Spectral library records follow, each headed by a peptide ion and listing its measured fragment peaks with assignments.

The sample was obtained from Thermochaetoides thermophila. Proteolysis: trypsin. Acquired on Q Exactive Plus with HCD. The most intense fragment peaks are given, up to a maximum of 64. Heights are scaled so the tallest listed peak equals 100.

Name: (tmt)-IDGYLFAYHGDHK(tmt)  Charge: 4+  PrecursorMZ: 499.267
110.07(24.92%) (imm H)
120.08(50.57%) (imm F)
136.08(46.10%) (imm Y)
159.09(49.27%)
173.46(6.40%)
187.09(5.52%)
230.17(26.91%) (cleaved tag)
262.15(6.03%)
301.13(7.92%) (internal YH)
343.19(7.81%) (y4^2)
343.25(5.70%) (b1)
376.27(49.81%) (y1)
396.70(9.45%)
401.87(4.90%) (y8^3)
402.25(7.06%)
409.22(11.79%)
411.24(36.18%)
411.72(51.26%) (y5^2)
444.27(10.27%)
458.28(14.78%) (b2)
472.78(4.98%)
475.74(7.26%)
486.29(13.42%)
493.26(28.38%) (y6^2)
501.32(10.34%)
513.33(29.49%) (y2)
515.30(69.46%) (b3)
522.30(7.04%)
524.33(32.03%)
528.77(46.44%) (y7^2)
536.31(37.60%)
536.95(19.01%)
558.34(69.23%)
569.33(6.72%)
599.37(9.32%)
600.39(5.02%)
602.31(62.54%) (y8^2)
610.34(6.82%)
623.34(63.00%)
628.36(8.46%) (y3)
635.36(15.05%)
637.33(5.64%)
643.43(19.04%)
650.37(45.41%) (a4)
657.00(5.10%)
658.85(11.08%) (y9^2)
666.89(8.71%)
668.89(8.81%)
669.39(28.29%)
669.89(28.82%)
670.39(36.72%)
670.90(40.33%)
671.43(66.13%)
677.36(5.10%)
678.37(100.00%) (b4)
685.38(41.06%) (y4)
743.42(38.99%)
763.46(5.96%) (a5)
791.45(31.33%) (b5)
809.42(16.26%)
815.49(5.06%)
822.44(9.27%) (y5)
842.49(12.83%)
857.51(5.49%)
Match confidence: very high

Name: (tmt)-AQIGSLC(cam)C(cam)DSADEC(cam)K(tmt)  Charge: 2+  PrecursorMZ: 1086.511
120.72(12.43%)
120.73(4.99%)
120.78(13.58%)
120.78(5.94%)
120.83(10.64%)
120.84(4.81%)
149.53(4.32%)
149.54(8.42%)
149.54(13.75%)
149.55(12.43%)
149.56(38.63%)
149.56(11.42%)
149.57(10.90%)
149.58(7.73%)
149.58(4.78%)
149.60(4.20%)
173.15(5.03%)
173.47(15.71%)
188.16(4.11%)
230.17(92.46%) (cleaved tag)
248.18(4.57%)
273.21(16.59%) (a1)
301.21(47.97%) (b1)
376.27(25.58%) (y1)
401.27(15.03%) (a2)
429.26(100.00%) (b2)
514.35(29.31%) (a3)
536.30(39.41%) (y2)
542.35(52.78%) (b3)
599.37(27.68%) (b4)
647.33(10.66%) (y3-H2O)
658.41(7.72%) (a5)
665.35(68.52%) (y3)
668.39(3.81%) (b5-H2O)
686.40(29.25%) (b5)
771.49(8.22%) (a6)
780.37(23.95%) (y4)
781.47(4.13%) (b6-H2O)
799.48(31.93%) (b6)
851.41(13.96%) (y5)
938.44(70.08%) (y6)
959.51(16.19%) (b7)
1041.01(10.18%)
1041.51(18.60%)
1053.47(16.89%) (y7)
1072.00(4.30%)
1077.50(23.41%) (prec-H2O^2)
1078.00(42.07%) (prec-NH3^2)
1091.55(3.75%) (a8)
1119.54(7.17%) (b8)
1213.50(19.54%) (y8)
1234.57(47.70%) (b9)
1321.60(5.09%) (b10)
1364.64(6.17%) (a11)
1373.53(24.18%) (y9)
1392.64(5.60%) (b11)
1486.61(7.94%) (y10)
1507.67(23.76%) (b12)
1573.64(5.88%) (y11)
1630.66(26.30%) (y12)
1636.70(6.31%) (b13)
1743.75(5.24%) (y13)
1744.73(3.97%)
1929.80(3.83%)
Match confidence: very high

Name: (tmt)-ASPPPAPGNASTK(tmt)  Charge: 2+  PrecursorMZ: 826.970
138.05(18.90%)
145.05(9.60%)
157.10(4.97%) (internal SP-CO)
168.06(8.69%)
173.46(6.02%)
173.47(21.29%)
185.09(7.16%) (internal SP)
204.09(12.96%)
230.17(37.61%) (cleaved tag)
248.18(21.08%)
266.15(5.51%) (internal PPA)
273.21(10.50%) (a1)
301.21(41.51%) (b1)
360.24(17.54%) (a2)
363.20(8.64%) (internal PPPA)
370.23(7.03%) (b2-H2O)
376.27(14.56%) (y1)
388.24(90.04%) (b2)
392.22(7.37%)
423.29(13.66%)
452.26(11.87%) (y7^2)
455.28(10.21%)
467.28(6.65%) (b3-H2O)
477.32(9.61%) (y2)
485.29(9.50%) (b3)
536.30(7.48%) (y9^2)
564.35(11.39%) (y3)
584.83(60.29%) (y10^2)
613.35(6.24%)
633.35(100.00%) (y11^2)
635.39(7.28%) (y4)
677.37(4.83%)
722.43(7.38%) (a6)
739.41(9.83%)
739.66(7.99%)
750.43(31.20%) (b6)
790.68(7.29%)
806.45(6.69%) (y6)
811.97(5.70%)
817.96(15.23%) (prec-H2O^2)
818.46(20.68%) (prec-NH3^2)
887.94(7.23%)
902.50(5.02%)
903.51(95.02%) (y7)
909.16(5.35%)
918.19(7.67%)
934.51(4.84%)
974.55(10.88%) (y8)
985.55(21.45%)
985.88(18.66%)
986.22(12.50%)
1071.60(44.65%) (y9)
1081.57(8.90%)
1110.58(4.89%)
1111.58(6.47%)
1168.65(66.22%) (y10)
1265.70(69.17%) (y11)
1277.66(5.70%) (b12)
1352.73(18.09%) (y12)
1423.78(5.89%)
1477.81(5.36%)
1495.81(14.74%)
1497.82(15.25%)
1498.82(20.04%)
Match confidence: very high

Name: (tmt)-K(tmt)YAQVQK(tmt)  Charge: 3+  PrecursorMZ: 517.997
110.07(8.21%)
136.08(1.91%) (imm Y)
173.47(4.27%)
175.12(2.72%)
230.17(21.68%) (cleaved tag)
248.18(11.16%)
280.22(5.29%)
294.22(7.45%) (b1^2)
361.75(7.50%)
364.19(4.94%)
375.75(7.70%) (b2^2)
376.27(19.32%) (y1)
397.27(10.48%)
411.27(20.50%) (b3^2)
458.28(6.66%)
461.30(11.33%)
474.80(2.38%)
475.30(34.00%) (b4^2)
487.31(4.35%) (y2-NH3)
494.64(2.03%)
502.99(1.96%)
503.33(2.39%)
504.33(24.40%) (y2)
510.83(6.33%)
511.99(3.01%) (prec-H2O^3)
512.32(22.77%) (prec-NH3^3)
524.83(17.16%) (b5^2)
537.27(2.00%)
542.80(3.79%)
574.86(3.33%)
587.43(3.35%) (b1)
588.86(10.23%) (b6^2)
597.86(8.20%)
600.32(6.87%)
603.40(17.72%) (y3)
612.29(2.39%)
618.31(6.20%)
656.86(5.69%)
661.91(11.87%)
688.92(3.84%)
689.42(6.49%)
690.42(7.43%)
696.93(2.66%)
697.43(27.74%)
697.93(100.00%)
712.43(2.40%)
712.93(2.91%)
713.44(3.05%)
714.44(4.20%) (y4-NH3)
731.46(13.06%) (y4)
750.49(2.13%) (b2)
755.37(2.06%)
756.38(2.49%)
802.50(8.63%) (y5)
821.53(5.16%) (b3)
949.59(5.33%) (b4)
965.56(8.06%) (y6)
1048.65(4.04%) (b5)
1176.71(1.90%) (b6)
1235.73(2.11%)
1236.73(2.24%)
1237.73(6.44%)
1241.75(5.94%)
1243.74(5.10%)
Match confidence: very high